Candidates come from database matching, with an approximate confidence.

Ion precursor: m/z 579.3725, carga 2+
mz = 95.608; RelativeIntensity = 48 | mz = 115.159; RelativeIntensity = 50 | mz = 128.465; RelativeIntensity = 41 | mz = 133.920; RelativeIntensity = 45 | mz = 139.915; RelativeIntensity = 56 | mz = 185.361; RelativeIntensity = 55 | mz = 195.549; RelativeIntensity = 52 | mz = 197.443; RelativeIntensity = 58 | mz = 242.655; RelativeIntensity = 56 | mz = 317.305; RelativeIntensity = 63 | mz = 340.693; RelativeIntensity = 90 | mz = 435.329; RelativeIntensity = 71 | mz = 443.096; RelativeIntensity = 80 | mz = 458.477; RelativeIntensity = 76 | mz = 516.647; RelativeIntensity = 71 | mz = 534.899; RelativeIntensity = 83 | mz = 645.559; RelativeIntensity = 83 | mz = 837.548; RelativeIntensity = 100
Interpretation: LARRLLNRF-[Amidated] (confidence 0.60)
Precursor neutral mass: 1156.730 Da
Assignments:
mz = 95.608; RelativeIntensity = 48; annotation = ? | mz = 115.159; RelativeIntensity = 50; annotation = ? | mz = 128.465; RelativeIntensity = 41; annotation = ? | mz = 133.920; RelativeIntensity = 45; annotation = ? | mz = 139.915; RelativeIntensity = 56; annotation = ? | mz = 185.361; RelativeIntensity = 55; annotation = ? | mz = 195.549; RelativeIntensity = 52; annotation = ? | mz = 197.443; RelativeIntensity = 58; annotation = ? | mz = 242.655; RelativeIntensity = 56; annotation = ? | mz = 317.305; RelativeIntensity = 63; annotation = ? | mz = 340.693; RelativeIntensity = 90; annotation = ? | mz = 435.329; RelativeIntensity = 71; annotation = ? | mz = 443.096; RelativeIntensity = 80; annotation = ? | mz = 458.477; RelativeIntensity = 76; annotation = ? | mz = 516.647; RelativeIntensity = 71; annotation = ? | mz = 534.899; RelativeIntensity = 83; annotation = ? | mz = 645.559; RelativeIntensity = 83; annotation = ? | mz = 837.548; RelativeIntensity = 100; annotation = b7

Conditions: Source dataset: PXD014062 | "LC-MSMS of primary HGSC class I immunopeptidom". Sample source (organism): Homo sapiens. Sample conditions: material: ovarian tumor tissue; clinical group: high-grade serous ovarian carcinoma; extract: MHC class I immunoprecipitated peptides (W6/32). Data were acquired on peptides that had not been treated with a protease. What were the spectra measured on? Q Exactive HF.